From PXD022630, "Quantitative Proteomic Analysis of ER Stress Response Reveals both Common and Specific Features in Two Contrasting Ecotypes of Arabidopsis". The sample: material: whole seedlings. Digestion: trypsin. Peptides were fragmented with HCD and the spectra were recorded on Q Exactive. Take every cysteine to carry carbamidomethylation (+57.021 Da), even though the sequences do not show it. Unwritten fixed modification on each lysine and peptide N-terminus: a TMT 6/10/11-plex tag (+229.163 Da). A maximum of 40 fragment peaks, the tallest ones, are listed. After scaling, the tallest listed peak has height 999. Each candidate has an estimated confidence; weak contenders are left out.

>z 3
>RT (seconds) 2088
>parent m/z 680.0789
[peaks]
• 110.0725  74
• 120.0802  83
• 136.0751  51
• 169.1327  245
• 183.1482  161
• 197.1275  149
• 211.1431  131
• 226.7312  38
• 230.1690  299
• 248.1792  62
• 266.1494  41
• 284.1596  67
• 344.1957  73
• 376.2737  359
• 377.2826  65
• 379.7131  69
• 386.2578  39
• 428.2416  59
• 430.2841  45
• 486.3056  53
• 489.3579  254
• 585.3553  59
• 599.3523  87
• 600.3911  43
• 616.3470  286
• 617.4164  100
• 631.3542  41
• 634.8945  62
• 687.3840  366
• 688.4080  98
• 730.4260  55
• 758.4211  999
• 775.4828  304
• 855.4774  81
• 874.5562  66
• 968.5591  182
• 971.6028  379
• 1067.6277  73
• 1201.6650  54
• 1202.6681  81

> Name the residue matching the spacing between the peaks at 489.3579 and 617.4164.
Spacing 128.0585 -> glutamine (Q), residue mass 128.0586.

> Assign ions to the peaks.
  376.27 y1
  489.36 y2
  617.42 y3
  775.48 y5
  874.56 y6
  971.60 y7
  486.31 y7++
  430.28 b2
  616.35 b4
  687.38 b5
  758.42 b6
  855.48 b7
  968.56 b8
  1067.63 b9
  600.39 y3-NH3
  730.43 a6
  169.13 int VP-CO
  183.15 int PI-CO
  197.13 int VP
  211.14 int PI
  266.15 int PVS-H2O
  284.16 int PVS
  230.17 intact tag
  377.28 y1 isotope

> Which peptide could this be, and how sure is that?
TVADAAPIVPVSAQLK (99%)

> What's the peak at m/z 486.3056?
The signal at m/z 486.3056 corresponds to y7++, namely the last 7 residues (PVSAQLK), charge 2+.